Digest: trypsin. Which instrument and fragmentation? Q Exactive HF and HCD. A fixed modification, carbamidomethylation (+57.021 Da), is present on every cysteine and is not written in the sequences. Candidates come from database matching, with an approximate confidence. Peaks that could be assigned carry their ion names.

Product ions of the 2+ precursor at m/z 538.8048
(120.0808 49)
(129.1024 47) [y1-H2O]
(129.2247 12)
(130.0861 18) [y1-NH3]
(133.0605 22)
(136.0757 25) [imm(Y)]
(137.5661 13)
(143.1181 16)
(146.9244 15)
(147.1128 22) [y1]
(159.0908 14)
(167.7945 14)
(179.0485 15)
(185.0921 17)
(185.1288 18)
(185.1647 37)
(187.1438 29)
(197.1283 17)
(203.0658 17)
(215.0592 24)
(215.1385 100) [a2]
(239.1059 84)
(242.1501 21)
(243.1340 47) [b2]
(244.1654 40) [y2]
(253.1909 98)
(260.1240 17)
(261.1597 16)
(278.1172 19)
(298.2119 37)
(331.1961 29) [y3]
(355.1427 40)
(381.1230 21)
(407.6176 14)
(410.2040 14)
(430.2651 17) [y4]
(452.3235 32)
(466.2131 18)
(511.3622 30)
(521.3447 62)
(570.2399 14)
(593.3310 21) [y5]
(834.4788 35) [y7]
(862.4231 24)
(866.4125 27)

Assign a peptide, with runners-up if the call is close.
LELQYVSPK - 99%

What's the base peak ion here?
The ion a2 gives the peak at m/z 215.1385; it corresponds to the first 2 residues (LE), charge 1+, minus CO.